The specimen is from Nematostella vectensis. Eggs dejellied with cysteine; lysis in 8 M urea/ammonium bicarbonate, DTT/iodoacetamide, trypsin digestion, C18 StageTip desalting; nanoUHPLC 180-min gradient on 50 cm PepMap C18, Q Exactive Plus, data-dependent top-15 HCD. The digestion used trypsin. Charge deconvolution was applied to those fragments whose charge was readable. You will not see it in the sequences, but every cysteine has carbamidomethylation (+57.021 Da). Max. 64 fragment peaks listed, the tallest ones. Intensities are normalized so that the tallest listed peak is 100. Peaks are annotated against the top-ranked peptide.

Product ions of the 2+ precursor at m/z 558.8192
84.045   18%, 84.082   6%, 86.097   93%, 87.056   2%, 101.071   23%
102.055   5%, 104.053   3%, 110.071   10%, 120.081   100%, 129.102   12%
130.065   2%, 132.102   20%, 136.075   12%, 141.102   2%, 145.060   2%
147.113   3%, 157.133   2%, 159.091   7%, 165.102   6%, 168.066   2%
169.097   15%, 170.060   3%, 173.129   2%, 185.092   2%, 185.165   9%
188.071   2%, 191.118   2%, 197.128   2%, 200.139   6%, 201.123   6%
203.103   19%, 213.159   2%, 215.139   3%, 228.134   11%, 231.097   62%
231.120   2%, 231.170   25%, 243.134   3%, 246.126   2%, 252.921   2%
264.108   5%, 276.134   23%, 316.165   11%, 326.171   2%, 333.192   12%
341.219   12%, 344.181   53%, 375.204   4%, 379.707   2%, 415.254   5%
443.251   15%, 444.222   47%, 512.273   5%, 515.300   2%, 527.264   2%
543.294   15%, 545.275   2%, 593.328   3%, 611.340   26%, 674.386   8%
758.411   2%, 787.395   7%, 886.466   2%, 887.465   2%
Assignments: y1 (132.102), y2 (231.170), y6 (674.386), b2 (231.097), b3 (344.181), b4 (443.251), b6 (611.340), b7 (758.411), b8 (886.466), y2-H2O (213.159), y3-H2O (341.219), b3-H2O (326.171), b6-H2O (593.328), a2 (203.103), a4 (415.254), int. PA-CO (141.102), int. PA (169.097), int. VP (197.128), int. QV-CO (200.139), int. EL-CO (215.139), int. QV (228.134), int. EL (243.134), int. FQ (276.134), int. PAF (316.165), int. FQV (375.204), int. PAFQ (444.222), int. PAFQV (543.294), imm E-H2O (84.045), imm L/I (86.097), imm Q (101.071), imm E (102.055), imm F (120.081)
Peptide: TELVPAFQVL (prob. 99%)
PTMs: none | Intensity explained: 82% | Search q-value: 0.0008 | Source protein: Phosphatase PP2A regulatory subunit A/Splicing factor 3B subunit 1-like HEAT repeat domain-containing protein (NEMVEDRAFT_v1g237453, A7SRI7) | Organism: Nematostella vectensis | Precursor neutral mass: 1115.624 Da | Peptide ends: one end was not made by the enzyme